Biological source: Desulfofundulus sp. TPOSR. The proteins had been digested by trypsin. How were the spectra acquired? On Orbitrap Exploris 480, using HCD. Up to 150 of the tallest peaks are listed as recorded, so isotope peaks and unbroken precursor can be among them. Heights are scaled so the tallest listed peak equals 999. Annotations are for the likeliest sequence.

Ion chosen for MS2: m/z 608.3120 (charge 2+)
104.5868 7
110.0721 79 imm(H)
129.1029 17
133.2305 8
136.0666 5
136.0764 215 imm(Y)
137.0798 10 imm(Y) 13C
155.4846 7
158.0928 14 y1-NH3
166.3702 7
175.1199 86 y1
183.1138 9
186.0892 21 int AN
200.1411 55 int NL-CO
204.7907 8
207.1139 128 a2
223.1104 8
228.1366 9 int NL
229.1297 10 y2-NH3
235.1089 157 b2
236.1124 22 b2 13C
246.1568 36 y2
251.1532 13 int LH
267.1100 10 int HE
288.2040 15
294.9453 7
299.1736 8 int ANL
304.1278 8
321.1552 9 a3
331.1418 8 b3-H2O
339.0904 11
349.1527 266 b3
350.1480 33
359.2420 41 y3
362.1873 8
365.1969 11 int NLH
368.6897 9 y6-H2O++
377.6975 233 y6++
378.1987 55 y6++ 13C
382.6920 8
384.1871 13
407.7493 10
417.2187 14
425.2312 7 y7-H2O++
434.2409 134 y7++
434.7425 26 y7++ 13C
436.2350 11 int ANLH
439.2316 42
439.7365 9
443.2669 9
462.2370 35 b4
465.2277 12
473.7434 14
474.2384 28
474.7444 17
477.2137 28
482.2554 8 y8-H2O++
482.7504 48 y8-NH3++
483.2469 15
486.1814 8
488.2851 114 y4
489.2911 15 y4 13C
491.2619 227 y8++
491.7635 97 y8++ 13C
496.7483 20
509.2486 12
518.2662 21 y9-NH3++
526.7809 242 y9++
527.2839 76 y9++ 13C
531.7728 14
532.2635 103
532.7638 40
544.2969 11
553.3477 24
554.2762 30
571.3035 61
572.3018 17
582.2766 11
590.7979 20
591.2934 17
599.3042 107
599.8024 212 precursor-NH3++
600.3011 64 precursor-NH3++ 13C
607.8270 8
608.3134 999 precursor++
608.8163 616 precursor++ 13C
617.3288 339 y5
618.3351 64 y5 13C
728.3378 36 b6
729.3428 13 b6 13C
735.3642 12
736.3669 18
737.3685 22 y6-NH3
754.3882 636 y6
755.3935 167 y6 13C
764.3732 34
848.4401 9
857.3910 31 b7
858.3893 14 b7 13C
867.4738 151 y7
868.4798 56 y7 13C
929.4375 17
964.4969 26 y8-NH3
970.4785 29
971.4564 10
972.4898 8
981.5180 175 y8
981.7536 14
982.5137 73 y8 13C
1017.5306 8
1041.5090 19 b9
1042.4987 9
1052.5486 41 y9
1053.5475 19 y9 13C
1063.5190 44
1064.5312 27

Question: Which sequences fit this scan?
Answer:
  YANLHEEIAR: 99%

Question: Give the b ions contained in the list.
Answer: b2, b3, b4, b6, b7 and b9.

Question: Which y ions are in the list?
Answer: y1, y2, y3, y4, y5, y6, y7, y8 and y9.

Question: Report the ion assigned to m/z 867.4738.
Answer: Peak at m/z 867.4738, assigned y7: the last 7 residues (LHEEIAR), charge 1+.